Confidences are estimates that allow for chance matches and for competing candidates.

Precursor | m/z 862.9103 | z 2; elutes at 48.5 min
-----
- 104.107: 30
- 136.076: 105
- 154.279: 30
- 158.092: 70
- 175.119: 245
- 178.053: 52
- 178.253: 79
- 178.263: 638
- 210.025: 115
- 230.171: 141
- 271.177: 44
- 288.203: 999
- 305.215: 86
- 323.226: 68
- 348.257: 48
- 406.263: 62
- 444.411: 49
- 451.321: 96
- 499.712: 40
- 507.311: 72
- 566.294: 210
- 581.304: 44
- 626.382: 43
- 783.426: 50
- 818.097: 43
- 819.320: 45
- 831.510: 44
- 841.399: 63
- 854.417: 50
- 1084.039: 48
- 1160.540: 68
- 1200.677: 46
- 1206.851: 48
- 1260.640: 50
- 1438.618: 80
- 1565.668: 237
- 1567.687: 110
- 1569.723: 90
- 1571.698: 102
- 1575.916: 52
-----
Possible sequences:
  [TMTpro]-TTFEC[Carbamidomethyl]TDYDLR (99%)
Mods: a TMTpro tag on the N-terminus and carbamidomethylation on C5
Elemental formula: C68[13C]7H114N16[15N]2O26S
Calculated mass: 1723.8048 Da
Explained intensity: 43%
Bonds covered: 6 of 10
Protein match: Transcription termination factor 2, mitochondrial (Mterf2, Q8BKY8)
Position in protein: 272-282
Taxon: Mus musculus
Peak identities: Imm-Y = 136.076; y1-NH3 = 158.092; y1 = 175.119; y2-NH3 = 271.177; y2 = 288.203; tag ion = 305.215; b1 = 406.263; b2 = 507.311; y4 = 566.294; a3 = 626.382; b4 = 783.426

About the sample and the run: The sample under study is from Mus musculus. Conditions of this sample: material: heart. The digesting enzyme was trypsin. Acquired on Orbitrap Fusion Lumos with HCD.